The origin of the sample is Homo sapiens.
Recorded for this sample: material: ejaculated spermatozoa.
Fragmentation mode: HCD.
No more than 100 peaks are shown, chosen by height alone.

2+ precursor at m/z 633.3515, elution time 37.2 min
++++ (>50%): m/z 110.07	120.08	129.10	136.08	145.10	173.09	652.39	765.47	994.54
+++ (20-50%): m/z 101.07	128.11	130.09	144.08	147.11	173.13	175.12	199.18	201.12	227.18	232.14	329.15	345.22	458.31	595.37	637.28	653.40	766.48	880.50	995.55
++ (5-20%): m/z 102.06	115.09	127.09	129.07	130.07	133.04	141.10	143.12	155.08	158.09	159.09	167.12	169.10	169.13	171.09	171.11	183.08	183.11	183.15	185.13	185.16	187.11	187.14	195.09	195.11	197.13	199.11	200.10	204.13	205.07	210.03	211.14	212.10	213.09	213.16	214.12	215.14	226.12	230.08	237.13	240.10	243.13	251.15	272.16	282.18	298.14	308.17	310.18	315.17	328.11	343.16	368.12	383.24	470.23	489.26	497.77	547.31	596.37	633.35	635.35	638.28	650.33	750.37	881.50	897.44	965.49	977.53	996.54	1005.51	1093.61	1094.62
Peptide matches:
1) TAVNDLGHLLGR	very high, 99%
Mods: none; Chemical formula: C54H92N18O17; Calculated mass: 1264.6888 Da; Observed mass: 1264.688 Da
Fragment annotation:
| m/z | ion |
|---|---|
| 175.12 | y1 |
| 232.14 | y2 |
| 345.22 | y3 |
| 458.31 | y4 |
| 595.37 | y5 |
| 652.39 | y6 |
| 765.47 | y7 |
| 383.24 | y7^2 |
| 880.50 | y8 |
| 994.54 | y9 |
| 497.77 | y9^2 |
| 1093.61 | y10 |
| 547.31 | y10^2 |
| 173.09 | b2 |
| 272.16 | b3 |
| 158.09 | y1-17 |
| 489.26 | y9-17^2 |
| 155.08 | b2-18 |
| 145.10 | a2 |
| 633.35 | parent^2 |
| 143.12 | internal AV-28 |
| 171.11 | internal AV |
| 195.09 | internal GH |
| 199.18 | internal LL-28 |
| 214.12 | internal VN |
| 227.18 | internal LL |
| 230.08 | internal ND |
| 251.15 | internal HL |
| 308.17 | internal LGH |
| 329.15 | internal VND |
| 343.16 | internal NDL |
| 110.07 | immonium H |
| 596.37 | y5 M+1 |
| 653.40 | y6 M+1 |
| 766.48 | y7 M+1 |
| 995.55 | y9 M+1 |
| 996.54 | y9 M+2 |